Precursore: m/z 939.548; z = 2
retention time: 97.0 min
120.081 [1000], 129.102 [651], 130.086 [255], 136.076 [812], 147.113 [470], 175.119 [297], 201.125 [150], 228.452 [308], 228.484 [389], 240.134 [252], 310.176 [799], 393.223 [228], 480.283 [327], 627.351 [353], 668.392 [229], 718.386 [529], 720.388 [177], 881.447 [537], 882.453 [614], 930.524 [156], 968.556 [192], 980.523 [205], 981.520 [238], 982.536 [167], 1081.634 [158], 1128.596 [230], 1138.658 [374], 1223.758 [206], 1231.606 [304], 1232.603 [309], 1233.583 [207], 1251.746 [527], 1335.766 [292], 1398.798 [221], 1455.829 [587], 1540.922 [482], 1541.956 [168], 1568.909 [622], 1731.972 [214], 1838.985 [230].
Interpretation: VSALNVLRDLGIFGLYK [confident]
Modifications: none
Bond coverage: 8 of 16
Protein's organism: Homo sapiens
Measured neutral mass: 1877.081 Da
Order taken from the database: V1-D9
Matched peaks: 120.08: imm F, 129.10: y1-18, 130.09: y1-17, 136.08: imm Y, 147.11: y1, 240.13: b3-18, 310.18: y2, 480.28: y4, 627.35: y5, 968.56: b9, 1081.63: b10, 1138.66: b11, 1251.75: b12, 1398.80: b13, 1455.83: b14, 1540.92: a15, 1568.91: b15, 1731.97: b16

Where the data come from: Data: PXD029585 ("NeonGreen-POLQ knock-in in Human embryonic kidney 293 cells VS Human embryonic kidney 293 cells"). Sample species: Homo sapiens. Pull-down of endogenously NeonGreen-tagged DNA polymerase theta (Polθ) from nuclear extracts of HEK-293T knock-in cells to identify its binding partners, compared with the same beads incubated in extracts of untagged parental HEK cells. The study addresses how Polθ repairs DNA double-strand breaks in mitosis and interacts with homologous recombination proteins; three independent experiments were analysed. Sample conditions: strain: HEK-293T; material: nuclear extract; extract: mNeonGreen-Trap immunoprecipitation. Digestion enzyme: trypsin. Instrument = Orbitrap Exploris 480; fragmentation = HCD.